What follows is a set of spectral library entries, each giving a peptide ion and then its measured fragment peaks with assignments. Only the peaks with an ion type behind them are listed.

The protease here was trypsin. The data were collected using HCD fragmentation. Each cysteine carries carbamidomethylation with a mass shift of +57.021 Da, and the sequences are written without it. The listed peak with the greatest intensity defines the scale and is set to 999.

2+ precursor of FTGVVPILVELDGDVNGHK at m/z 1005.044
159.077	11	int TG
183.149	103	int PI-CO
185.165	11	int LV-CO
197.129	16	int VP
211.144	118	int PI
213.160	11	int LV
221.129	46	a(2)
231.113	23	b(2)-H2O
249.124	121	b(2)
256.166	30	int GVV
258.145	125	int TGV
284.174	23	y(2)
288.135	155	b(3)-H2O
306.145	108	b(3)
310.212	23	int VPI
324.229	117	int PIL
341.192	29	y(3)
357.214	112	int TGVV
377.219	346	a(4)
387.203	64	b(4)-H2O
405.214	332	b(4)
423.297	63	int VPIL
438.214	10	y(4)-NH3
455.235	49	y(4)
476.288	120	a(5)
486.271	54	b(5)-H2O
504.283	86	b(5)
552.339	38	int PILVE
554.305	77	y(5)
601.336	13	b(6)
648.334	19	y(12)++
665.426	23	int PILVEL
669.334	15	y(6)
708.344	13	y(7)-H2O
709.333	11	y(7)-NH3
714.421	16	b(7)
726.354	205	y(7)
744.895	12	y(14)-NH3++
753.403	120	y(14)++
802.942	27	y(15)++
824.359	12	y(8)-NH3
827.499	19	b(8)
841.383	115	y(8)
937.431	22	y(9)-NH3
954.465	120	y(9)
1065.502	40	y(10)-H2O
1066.488	25	y(10)-NH3
1083.508	206	y(10)
1164.573	14	y(11)-H2O
1182.576	204	y(11)
1278.630	18	y(12)-NH3
1295.659	170	y(12)
1408.750	41	y(13)
1487.792	81	y(14)-H2O
1488.777	116	y(14)-NH3
1505.799	999	y(14)
1604.872	98	y(15)
1760.958	11	y(17)
Posterior probability: 99%